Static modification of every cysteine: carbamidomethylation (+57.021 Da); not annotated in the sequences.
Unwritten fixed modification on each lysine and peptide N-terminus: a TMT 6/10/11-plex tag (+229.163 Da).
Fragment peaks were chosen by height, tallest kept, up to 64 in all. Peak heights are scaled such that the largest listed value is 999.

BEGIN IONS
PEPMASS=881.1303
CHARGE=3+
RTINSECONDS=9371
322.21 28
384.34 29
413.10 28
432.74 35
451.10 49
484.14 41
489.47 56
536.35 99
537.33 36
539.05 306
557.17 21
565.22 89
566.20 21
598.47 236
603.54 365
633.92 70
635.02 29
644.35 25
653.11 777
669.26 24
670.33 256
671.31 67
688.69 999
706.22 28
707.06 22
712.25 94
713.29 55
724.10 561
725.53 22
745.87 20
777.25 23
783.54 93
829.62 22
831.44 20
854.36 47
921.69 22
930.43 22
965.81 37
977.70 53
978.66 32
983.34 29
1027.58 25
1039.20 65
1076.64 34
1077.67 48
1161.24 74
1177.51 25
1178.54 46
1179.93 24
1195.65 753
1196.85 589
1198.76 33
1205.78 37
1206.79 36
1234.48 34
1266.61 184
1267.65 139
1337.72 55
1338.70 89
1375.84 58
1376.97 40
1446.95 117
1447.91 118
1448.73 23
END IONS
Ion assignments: 322.21 is y2 | 565.22 is y4 | 712.25 is y5 | 854.36 is y7 | 983.34 is y8 | 1195.65 is y10 | 598.47 is y10^2+ | 1266.61 is y11 | 633.92 is y11^2+ | 1337.72 is y12 | 669.26 is y12^2+ | 670.33 is b4 | 977.70 is b7 | 1076.64 is b8 | 539.05 is b8^2+ | 1205.78 is b9 | 603.54 is b9^2+ | 653.11 is b10^2+ | 1375.84 is b11 | 688.69 is b11^2+ | 1446.95 is b12 | 724.10 is b12^2+ | 1039.20 is b18^2+ | 1178.54 is y10-NH3 | 783.54 is y6 or y14^2+ | 566.20 is y4 iso1 | 671.31 is b4 iso1 | 713.29 is y5 iso1 | 978.66 is b7 iso1 | 1267.65 is y11 iso1 | 1376.97 is b11 iso1 | 1447.91 is b12 iso1
Hits:
1. TPELPPLVEVAAPDEAAFNEFR (99%)
Modifications: only the fixed ones | Calculated mass: 2640.3638 Da | Share of listed intensity explained: 78% | Protein: Cytosolic iron-sulfur protein assembly protein CIAO1 homolog (PAPYR_1294, A0ABQ8USK4) | Protein's organism: Paratrimastix pyriformis | Residues the ladder does not order: T1-L4, P5-L7, P13-D14, N19-E20, F21-R22

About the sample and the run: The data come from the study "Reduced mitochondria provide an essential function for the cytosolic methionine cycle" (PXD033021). The sample was taken from Paratrimastix pyriformis. The sample: material: cells; tmt channels: differential centrifugation subcellular fractions (LOPIT). Cleavage enzyme: trypsin. Spectra were recorded on Orbitrap Fusion using CID fragmentation. Fragments were measured at unit resolution, so match them within 0.5 m/z.